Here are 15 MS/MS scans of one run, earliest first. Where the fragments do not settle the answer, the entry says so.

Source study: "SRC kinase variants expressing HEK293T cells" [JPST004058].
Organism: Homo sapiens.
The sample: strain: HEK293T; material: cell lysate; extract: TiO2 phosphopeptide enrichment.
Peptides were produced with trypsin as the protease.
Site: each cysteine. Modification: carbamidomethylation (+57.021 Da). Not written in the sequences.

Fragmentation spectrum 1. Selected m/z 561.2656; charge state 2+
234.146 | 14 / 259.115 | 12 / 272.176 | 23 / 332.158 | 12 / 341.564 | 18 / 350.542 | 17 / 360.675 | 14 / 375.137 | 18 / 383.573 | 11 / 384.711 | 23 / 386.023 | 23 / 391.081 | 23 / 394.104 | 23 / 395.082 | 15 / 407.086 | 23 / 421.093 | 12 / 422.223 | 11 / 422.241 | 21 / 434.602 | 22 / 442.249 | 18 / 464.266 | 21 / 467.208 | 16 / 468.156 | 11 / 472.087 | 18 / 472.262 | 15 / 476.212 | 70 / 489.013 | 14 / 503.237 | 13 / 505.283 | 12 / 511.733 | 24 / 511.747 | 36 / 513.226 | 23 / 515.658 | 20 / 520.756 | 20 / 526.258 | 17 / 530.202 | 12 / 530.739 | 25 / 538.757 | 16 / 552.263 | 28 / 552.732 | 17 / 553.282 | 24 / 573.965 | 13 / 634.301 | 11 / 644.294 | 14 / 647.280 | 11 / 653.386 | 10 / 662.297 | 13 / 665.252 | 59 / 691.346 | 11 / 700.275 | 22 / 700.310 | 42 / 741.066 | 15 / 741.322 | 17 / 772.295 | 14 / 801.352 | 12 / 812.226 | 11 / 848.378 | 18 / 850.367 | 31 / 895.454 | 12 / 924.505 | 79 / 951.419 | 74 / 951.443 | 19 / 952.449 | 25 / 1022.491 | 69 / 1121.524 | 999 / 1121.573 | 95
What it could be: unassigned
Neutral mass: 1120.517 Da

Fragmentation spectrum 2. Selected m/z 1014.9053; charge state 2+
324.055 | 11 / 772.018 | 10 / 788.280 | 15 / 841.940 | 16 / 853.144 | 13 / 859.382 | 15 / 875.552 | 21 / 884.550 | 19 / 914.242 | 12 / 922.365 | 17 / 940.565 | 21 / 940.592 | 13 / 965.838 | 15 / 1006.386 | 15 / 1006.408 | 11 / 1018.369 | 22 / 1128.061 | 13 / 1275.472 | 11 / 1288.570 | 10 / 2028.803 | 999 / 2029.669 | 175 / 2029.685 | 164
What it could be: unassigned
Neutral mass: 2027.796 Da

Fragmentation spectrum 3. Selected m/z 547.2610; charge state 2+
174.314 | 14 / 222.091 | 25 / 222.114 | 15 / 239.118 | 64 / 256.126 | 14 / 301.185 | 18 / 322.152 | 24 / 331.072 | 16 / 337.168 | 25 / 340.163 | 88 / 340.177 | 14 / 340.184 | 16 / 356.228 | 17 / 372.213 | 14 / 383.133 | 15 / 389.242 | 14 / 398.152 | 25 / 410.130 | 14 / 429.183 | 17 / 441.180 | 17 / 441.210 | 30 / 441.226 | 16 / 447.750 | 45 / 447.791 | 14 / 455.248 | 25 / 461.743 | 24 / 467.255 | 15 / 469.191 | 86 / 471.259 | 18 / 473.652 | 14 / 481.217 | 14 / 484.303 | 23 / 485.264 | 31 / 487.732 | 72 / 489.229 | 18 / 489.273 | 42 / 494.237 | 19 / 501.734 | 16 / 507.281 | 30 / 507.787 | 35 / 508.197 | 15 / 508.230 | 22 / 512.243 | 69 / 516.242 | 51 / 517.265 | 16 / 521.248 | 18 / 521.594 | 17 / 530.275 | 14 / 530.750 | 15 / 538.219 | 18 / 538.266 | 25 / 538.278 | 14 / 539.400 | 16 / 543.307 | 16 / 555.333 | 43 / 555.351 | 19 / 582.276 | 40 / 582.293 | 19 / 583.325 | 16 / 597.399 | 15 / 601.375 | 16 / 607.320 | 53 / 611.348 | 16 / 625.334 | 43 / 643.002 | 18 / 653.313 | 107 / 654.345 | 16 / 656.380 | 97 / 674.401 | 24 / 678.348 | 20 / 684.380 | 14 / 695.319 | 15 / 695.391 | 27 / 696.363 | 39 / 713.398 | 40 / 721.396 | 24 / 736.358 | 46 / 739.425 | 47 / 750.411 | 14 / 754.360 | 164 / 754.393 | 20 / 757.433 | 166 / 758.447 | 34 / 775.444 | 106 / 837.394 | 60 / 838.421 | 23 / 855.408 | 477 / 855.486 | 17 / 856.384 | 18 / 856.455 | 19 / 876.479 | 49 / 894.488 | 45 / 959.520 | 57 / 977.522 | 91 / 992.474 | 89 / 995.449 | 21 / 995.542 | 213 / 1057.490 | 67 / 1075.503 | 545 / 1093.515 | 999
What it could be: none found
Neutral mass: 1092.507 Da

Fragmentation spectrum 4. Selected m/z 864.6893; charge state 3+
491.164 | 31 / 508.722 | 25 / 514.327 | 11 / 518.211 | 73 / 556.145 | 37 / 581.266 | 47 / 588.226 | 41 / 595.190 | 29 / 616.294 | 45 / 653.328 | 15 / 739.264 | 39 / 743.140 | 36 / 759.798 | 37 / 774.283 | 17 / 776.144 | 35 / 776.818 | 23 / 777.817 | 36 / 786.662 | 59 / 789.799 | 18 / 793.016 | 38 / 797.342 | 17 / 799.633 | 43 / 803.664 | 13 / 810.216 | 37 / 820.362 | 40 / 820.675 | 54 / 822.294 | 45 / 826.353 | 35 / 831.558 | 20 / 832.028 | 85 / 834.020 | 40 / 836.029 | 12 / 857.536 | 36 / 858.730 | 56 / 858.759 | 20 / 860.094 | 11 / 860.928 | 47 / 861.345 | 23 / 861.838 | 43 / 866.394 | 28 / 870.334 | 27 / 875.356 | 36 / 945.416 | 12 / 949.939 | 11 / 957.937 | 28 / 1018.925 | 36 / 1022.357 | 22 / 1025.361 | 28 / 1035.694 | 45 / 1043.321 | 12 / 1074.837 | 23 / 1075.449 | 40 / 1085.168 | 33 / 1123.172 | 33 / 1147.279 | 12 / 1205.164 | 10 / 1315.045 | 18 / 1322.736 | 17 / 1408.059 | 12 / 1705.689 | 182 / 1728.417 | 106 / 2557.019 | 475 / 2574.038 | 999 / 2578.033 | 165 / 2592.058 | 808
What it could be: none found
Neutral mass: 2591.046 Da

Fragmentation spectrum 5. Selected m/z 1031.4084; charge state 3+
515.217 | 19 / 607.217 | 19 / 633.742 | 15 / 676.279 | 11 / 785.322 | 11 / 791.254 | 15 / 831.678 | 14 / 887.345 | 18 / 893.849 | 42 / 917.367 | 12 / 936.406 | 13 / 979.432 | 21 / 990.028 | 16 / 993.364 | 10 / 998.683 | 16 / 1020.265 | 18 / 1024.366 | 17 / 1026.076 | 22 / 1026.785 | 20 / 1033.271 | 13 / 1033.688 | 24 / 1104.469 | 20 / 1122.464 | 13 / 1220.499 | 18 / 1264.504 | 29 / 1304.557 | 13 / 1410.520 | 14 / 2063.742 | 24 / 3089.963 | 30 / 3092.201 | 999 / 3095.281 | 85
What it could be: none found
Neutral mass: 3091.203 Da

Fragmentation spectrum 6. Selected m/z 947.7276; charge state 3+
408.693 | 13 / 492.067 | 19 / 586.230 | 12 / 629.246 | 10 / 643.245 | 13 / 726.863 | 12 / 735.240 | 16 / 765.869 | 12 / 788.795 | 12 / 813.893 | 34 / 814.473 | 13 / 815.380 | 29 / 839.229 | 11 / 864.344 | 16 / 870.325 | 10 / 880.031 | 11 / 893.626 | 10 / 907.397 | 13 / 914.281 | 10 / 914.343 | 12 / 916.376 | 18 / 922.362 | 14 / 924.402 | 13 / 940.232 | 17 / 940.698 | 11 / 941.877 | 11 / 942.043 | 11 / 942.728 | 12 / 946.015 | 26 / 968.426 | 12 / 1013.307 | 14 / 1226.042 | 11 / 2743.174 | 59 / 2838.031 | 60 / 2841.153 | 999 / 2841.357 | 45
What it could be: no confident match
Neutral mass: 2840.161 Da

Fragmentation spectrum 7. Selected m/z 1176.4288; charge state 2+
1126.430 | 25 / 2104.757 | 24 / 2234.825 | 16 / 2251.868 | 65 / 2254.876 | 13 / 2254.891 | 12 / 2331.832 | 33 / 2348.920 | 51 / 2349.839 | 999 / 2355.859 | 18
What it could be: no reliable match
Neutral mass: 2350.843 Da

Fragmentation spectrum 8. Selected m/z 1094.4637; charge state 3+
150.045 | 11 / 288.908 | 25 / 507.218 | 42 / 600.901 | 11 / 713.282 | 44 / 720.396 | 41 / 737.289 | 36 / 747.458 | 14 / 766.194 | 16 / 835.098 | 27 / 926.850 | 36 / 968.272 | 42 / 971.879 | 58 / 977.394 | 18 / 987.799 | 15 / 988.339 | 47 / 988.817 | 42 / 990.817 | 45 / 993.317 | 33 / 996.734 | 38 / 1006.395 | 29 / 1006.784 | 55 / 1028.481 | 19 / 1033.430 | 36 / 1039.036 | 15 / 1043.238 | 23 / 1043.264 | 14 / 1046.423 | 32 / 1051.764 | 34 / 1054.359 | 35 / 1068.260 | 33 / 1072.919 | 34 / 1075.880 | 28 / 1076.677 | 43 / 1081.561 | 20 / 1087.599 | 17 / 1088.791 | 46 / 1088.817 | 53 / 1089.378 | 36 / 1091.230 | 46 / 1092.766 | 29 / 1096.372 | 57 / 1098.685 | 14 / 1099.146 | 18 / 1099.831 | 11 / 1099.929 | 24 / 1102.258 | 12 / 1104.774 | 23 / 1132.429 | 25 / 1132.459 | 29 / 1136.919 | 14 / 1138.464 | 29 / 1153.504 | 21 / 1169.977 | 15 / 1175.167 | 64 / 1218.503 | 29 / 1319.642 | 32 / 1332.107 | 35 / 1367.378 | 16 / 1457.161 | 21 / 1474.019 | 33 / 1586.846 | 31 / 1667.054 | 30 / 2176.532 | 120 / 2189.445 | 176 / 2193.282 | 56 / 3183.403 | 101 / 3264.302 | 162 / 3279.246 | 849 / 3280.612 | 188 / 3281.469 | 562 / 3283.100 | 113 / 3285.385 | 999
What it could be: no peptide assigned
Neutral mass: 3280.369 Da

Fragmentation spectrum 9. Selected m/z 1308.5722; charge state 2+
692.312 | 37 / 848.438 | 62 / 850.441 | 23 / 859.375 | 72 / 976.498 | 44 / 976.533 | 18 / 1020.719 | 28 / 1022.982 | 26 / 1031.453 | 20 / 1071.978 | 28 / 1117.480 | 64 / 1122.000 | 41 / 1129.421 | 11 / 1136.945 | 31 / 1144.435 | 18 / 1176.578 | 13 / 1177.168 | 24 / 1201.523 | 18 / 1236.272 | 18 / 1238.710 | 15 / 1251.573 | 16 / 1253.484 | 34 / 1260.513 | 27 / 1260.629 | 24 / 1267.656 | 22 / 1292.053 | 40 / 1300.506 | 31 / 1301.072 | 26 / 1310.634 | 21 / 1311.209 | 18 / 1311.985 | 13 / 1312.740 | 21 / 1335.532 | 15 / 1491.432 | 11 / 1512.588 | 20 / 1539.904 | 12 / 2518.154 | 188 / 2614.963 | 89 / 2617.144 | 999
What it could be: unassigned
Neutral mass: 2615.130 Da

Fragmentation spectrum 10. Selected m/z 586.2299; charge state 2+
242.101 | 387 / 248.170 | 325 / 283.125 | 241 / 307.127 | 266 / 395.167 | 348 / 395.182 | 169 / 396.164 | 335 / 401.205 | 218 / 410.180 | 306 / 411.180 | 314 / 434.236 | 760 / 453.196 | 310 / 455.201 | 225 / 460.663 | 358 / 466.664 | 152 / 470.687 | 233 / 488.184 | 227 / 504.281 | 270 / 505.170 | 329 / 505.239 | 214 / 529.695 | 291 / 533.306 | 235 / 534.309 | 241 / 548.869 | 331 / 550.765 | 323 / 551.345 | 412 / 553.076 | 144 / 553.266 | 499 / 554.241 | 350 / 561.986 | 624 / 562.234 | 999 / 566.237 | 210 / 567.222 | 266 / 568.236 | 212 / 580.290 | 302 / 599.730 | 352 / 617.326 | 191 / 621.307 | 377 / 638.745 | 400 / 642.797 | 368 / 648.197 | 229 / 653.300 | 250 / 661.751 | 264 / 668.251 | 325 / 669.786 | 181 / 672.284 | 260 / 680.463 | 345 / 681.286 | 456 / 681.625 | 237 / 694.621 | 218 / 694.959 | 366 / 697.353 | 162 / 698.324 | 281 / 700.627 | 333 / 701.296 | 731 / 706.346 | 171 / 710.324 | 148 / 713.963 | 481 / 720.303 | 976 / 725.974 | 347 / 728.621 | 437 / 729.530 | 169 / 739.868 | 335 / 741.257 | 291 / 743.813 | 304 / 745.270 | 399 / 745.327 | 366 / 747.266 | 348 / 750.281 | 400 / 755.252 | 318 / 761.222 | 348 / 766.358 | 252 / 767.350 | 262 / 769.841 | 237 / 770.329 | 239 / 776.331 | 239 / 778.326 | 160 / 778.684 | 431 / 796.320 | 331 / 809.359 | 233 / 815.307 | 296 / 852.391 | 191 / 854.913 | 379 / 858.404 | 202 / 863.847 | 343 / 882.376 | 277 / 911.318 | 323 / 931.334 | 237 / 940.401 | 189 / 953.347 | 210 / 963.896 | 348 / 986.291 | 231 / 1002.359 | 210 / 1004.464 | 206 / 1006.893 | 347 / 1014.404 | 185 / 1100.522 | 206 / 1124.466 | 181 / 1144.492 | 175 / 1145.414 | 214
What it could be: unidentified
Neutral mass: 1170.445 Da

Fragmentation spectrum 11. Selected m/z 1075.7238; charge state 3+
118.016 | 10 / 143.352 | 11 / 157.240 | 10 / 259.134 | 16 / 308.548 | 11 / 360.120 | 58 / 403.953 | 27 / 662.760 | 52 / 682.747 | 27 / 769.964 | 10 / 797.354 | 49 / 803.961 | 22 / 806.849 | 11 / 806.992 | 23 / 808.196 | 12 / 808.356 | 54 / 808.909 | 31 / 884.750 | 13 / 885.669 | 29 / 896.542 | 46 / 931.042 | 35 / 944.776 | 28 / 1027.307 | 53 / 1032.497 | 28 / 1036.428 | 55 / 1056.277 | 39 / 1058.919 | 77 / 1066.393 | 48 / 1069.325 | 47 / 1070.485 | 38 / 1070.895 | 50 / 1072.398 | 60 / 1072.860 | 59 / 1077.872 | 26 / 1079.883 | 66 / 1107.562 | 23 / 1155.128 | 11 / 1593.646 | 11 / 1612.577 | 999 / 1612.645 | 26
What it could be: no peptide assigned
Neutral mass: 3224.150 Da

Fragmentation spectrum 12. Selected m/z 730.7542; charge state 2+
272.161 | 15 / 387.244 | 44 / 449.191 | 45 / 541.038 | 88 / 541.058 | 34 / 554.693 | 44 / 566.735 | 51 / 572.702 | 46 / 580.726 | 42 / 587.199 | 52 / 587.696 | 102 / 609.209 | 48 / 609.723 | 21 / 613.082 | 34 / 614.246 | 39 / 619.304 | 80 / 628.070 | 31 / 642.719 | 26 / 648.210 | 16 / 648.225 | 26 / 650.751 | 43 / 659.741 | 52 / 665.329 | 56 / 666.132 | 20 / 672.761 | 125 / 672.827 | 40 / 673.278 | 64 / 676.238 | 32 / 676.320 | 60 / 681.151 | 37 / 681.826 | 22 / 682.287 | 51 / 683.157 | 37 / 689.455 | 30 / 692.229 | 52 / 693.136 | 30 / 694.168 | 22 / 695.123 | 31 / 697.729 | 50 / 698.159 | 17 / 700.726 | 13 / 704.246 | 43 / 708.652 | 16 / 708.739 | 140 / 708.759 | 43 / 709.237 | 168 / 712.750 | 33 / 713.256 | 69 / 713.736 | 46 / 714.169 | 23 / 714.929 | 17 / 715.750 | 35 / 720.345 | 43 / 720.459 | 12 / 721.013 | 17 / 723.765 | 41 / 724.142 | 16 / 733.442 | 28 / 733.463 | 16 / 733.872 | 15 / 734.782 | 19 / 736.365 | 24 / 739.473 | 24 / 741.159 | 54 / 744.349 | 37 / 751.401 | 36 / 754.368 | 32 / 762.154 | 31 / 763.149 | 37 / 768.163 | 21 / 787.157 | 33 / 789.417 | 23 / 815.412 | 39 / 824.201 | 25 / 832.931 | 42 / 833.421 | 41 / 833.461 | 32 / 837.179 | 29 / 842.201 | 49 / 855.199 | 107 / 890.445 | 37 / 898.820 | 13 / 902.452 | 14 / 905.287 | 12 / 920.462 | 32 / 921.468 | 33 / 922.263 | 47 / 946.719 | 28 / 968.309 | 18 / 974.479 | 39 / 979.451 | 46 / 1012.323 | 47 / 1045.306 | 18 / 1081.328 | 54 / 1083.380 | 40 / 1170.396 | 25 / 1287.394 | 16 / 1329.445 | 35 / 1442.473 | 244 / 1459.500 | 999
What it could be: no peptide assigned
Neutral mass: 1459.494 Da

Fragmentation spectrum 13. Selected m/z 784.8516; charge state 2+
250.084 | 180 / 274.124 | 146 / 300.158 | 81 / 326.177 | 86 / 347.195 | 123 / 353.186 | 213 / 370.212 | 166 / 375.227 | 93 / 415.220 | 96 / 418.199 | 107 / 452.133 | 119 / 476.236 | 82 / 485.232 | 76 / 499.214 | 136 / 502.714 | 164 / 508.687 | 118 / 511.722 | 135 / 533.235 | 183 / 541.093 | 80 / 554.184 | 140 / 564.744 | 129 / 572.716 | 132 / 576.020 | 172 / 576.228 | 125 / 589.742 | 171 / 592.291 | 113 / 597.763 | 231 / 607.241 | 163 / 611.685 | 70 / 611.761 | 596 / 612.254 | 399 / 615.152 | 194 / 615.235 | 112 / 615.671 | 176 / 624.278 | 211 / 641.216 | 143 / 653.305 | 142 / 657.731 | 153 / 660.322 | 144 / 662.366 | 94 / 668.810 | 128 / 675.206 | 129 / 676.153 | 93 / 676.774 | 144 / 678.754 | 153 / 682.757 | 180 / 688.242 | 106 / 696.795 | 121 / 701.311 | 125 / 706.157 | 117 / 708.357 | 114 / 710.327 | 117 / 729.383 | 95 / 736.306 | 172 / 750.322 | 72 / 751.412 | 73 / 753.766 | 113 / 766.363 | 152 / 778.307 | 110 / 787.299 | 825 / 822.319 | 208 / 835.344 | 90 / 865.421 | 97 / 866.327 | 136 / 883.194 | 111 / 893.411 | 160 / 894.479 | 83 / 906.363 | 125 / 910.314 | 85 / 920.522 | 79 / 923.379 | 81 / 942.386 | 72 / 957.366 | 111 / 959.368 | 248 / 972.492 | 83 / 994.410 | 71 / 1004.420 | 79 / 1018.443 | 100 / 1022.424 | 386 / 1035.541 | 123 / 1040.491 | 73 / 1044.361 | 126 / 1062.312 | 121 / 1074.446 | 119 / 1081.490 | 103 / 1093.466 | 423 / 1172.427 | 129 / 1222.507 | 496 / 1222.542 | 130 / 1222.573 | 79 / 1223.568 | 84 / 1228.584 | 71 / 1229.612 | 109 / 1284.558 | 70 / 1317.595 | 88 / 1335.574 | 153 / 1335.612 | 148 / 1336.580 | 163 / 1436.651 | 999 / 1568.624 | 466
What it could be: no reliable match
Neutral mass: 1567.689 Da

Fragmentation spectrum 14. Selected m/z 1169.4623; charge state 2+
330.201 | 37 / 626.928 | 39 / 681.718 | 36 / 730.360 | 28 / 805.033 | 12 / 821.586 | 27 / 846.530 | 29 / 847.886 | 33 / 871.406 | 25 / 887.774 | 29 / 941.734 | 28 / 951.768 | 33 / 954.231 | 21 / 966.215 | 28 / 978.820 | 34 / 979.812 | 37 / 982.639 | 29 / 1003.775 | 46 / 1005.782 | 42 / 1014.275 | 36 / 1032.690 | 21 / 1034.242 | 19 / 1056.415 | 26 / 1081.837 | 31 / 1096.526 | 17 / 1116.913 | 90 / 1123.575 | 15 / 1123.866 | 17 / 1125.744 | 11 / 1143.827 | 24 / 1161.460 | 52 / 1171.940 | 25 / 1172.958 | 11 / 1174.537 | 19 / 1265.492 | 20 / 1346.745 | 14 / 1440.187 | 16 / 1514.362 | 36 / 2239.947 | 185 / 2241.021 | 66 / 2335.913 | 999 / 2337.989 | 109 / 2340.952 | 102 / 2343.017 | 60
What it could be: unknown
Neutral mass: 2336.910 Da

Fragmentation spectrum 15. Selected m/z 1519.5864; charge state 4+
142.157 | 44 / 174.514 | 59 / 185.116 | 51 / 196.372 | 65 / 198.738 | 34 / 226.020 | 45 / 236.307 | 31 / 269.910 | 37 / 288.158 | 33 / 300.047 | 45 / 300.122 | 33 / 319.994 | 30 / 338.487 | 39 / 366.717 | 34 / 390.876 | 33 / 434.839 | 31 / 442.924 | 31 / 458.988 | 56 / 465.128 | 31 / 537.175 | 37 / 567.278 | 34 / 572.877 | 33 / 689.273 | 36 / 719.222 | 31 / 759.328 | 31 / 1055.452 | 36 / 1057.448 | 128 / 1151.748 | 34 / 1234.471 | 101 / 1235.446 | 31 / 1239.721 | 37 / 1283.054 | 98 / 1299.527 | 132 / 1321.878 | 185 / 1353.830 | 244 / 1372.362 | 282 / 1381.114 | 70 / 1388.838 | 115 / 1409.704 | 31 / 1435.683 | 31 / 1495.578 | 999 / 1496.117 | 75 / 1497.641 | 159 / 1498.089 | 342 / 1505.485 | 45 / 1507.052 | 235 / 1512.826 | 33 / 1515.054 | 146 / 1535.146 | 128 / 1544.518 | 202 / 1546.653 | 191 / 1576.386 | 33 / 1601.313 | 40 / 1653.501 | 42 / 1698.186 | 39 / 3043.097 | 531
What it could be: no confident match
Neutral mass: 6074.316 Da